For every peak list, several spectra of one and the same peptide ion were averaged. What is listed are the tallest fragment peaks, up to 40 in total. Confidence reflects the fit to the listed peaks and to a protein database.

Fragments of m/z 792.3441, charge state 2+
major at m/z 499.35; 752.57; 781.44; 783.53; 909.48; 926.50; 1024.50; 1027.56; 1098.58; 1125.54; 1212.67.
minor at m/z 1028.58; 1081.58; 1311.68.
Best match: SSVNATGADDS(ph)PARR - 95%
Modified residues: phosphorylation on S11
Matched intensity: 73%
Backbone bonds with an ion: 4 of 14
Residues the ladder does not order: S1-A5, G7-D9, D10-S11, P12-R15
What each peak is:
y4+	499.35
y6+	781.44
parent-H2O++	783.53
y9-H3PO4+	926.50
y9+	1024.50
y10-H3PO4+	1027.56
y10-H3PO4+ isotope	1028.58
y11-H3PO4+	1098.58
y10+	1125.54
y12-H3PO4+	1212.67
b14-H3PO4+ or y13-H3PO4+	1311.68

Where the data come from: Species: Zea mays. The technique used to fragment the peptides was HCD. Fragments were measured at unit resolution, so match them within 0.5 m/z.